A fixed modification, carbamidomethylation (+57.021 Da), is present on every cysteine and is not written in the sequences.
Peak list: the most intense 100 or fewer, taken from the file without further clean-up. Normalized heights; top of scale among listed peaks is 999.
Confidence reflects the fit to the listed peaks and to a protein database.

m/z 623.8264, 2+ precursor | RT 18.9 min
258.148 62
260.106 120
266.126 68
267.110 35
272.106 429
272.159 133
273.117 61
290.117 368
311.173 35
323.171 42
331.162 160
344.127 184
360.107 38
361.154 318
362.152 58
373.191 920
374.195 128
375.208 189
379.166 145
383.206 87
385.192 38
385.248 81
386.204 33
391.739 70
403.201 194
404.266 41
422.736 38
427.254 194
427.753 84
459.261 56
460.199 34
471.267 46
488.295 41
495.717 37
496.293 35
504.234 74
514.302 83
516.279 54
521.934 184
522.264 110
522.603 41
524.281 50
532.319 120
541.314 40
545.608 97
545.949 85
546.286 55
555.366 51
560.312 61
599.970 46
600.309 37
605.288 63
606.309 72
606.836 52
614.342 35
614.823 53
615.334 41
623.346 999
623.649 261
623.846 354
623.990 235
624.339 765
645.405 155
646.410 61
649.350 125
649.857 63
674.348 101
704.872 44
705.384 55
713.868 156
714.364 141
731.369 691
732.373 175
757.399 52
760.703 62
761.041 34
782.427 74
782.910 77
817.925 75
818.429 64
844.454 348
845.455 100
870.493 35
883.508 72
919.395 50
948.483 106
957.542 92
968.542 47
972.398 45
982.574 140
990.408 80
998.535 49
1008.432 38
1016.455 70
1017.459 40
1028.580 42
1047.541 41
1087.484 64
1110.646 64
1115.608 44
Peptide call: MSALLGNTKPGAS
Match confidence: confident, 99%
Elemental formula: C52H91N15O18S
Monoisotopic mass: 1245.6387 Da
Precursor error: -0.4 ppm
Bond coverage: 9 of 12
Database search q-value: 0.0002
Organism: Myxococcus xanthus
Precursor neutral mass: 1245.638 Da
Cleavage: one end was not made by the enzyme
Residues whose order the peaks leave open: P10-S13
Peaks accounted for:
331.162: y4
459.261: y5
560.312: y6
674.348: y7
731.369: y8
844.454: y9
422.736: y9++
957.542: y10
1028.580: y11
1115.608: y12
290.117: b3
403.201: b4
516.279: b5
272.106: b3-H2O
385.192: b4-H2O
375.208: a4
614.823: precursor-H2O++
272.159: internal-SAL
385.248: internal-SALL
386.204: internal-LGNT
732.373: y8 isotope
845.455: y9 isotope

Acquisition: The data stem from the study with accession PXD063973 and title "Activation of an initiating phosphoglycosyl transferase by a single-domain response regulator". Organism of origin: Myxococcus xanthus DK 1622. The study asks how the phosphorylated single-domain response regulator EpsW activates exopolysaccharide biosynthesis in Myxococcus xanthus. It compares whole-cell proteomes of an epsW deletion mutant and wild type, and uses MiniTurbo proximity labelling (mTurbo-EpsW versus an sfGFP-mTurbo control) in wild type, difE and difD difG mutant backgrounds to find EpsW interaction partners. Conditions of this sample: strain: DK1622 background; material: cells. Proteolysis: trypsin. Recorded with HCD fragmentation (instrument: Orbitrap Exploris 480).